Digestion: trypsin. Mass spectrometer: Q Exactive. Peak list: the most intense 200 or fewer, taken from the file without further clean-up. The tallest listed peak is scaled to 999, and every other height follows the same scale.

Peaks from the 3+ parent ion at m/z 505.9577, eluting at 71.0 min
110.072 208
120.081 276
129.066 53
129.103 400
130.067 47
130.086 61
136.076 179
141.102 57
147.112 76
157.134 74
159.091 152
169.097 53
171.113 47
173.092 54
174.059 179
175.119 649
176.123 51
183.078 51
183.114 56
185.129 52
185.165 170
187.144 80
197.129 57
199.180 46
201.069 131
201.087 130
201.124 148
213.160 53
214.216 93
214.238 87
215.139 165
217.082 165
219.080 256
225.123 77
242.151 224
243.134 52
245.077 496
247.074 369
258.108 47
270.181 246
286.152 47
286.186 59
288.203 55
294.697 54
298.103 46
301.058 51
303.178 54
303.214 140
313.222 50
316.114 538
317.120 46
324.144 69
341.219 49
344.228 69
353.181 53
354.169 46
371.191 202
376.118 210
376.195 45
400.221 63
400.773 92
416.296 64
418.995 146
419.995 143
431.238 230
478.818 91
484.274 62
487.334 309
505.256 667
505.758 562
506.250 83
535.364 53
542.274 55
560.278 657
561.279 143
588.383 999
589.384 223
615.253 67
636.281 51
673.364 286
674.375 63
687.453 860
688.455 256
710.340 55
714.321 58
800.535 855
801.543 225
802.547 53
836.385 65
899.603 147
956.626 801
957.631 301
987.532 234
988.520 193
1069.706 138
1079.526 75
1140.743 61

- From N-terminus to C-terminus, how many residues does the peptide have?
  14 residues in total.

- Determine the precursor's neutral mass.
  A neutral mass of 1514.851 Da follows from (m/z − 1.00728) × 3.

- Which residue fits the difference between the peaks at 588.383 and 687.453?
  The distance between the peaks is 99.070, which fits the residue mass of valine (V), 99.068.

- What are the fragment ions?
  175.119 y1, 303.214 y2, 416.296 y3, 487.334 y4, 588.383 y5, 294.697 y5++, 687.453 y6, 344.228 y6++, 800.535 y7, 400.773 y7++, 899.603 y8, 956.626 y9, 478.818 y9++, 1069.706 y10, 535.364 y10++, 1140.743 y11, 247.074 b2, 376.118 b3, 286.186 y2-NH3, 219.080 a2, 157.134 int AI-CO, 171.113 int IG, 173.092 int TA, 183.078 int EA-H2O, 183.114 int VT-H2O, 185.129 int AI, 185.165 int VI-CO, 201.087 int EA, 201.124 int VT, 213.160 int VI, 217.082 int DE-CO, 242.151 int AIG, 245.077 int DE, 270.181 int IGV, 298.103 int DEA-H2O, 313.222 int AIK, 316.114 int DEA, 341.219 int AIGV, 371.191 int EAIG, 176.123 y1 13C, 317.120 int DEA 13C, 589.384 y5 13C, 688.455 y6 13C, 801.543 y7 13C, 802.547 y7 13C2, 957.631 y9 13C

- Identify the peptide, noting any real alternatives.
  MDEAIGVIVTAIKR, high